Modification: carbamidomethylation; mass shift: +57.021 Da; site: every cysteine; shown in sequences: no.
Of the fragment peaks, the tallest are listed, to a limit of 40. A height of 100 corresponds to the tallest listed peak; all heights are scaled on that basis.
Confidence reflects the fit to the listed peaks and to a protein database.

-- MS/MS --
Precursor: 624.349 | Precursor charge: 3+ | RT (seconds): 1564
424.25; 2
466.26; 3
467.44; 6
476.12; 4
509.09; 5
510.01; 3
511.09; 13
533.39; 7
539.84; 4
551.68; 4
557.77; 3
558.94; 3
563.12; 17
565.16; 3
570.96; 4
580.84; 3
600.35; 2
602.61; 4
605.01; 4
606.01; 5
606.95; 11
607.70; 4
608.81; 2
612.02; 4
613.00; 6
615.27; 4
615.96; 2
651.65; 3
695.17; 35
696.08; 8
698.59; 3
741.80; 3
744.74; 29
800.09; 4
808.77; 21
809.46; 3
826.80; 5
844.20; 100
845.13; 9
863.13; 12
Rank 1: AIAQVSQVVQKDQSLEK [0.99]
Modifications: none; Chemical formula: C80H139N23O28; Bonds covered: 5 of 16; Source protein: Eukaryotic translation initiation factor 3 subunit A (Tb07.2F2.320, Q57VK2); Protein positions: 417-433; Precursor neutral mass: 1870.025 Da; Order not fixed by the main ion series: A1-I2, S6-E16
Fragment annotation:
ion	m/z
y15(3+)	563.12
y12(2+)	695.17
y13(2+)	744.74
y14(2+)	808.77
y15(2+)	844.20
b16(2+)	863.13

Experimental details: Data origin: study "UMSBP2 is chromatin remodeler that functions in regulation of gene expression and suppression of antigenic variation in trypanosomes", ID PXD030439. The sample comes from Trypanosoma brucei. Experimental condition: material: cell lysate; treatment: affinity pull-down with TbUMSBP2 bait; extract: high-salt eluate, SDS-PAGE gel band, tryptic digest. Peptides were generated by digestion with trypsin. MS2 spectra: CID, acquired on LTQ Orbitrap. Low-resolution MS/MS; allow 0.5 m/z on fragment masses.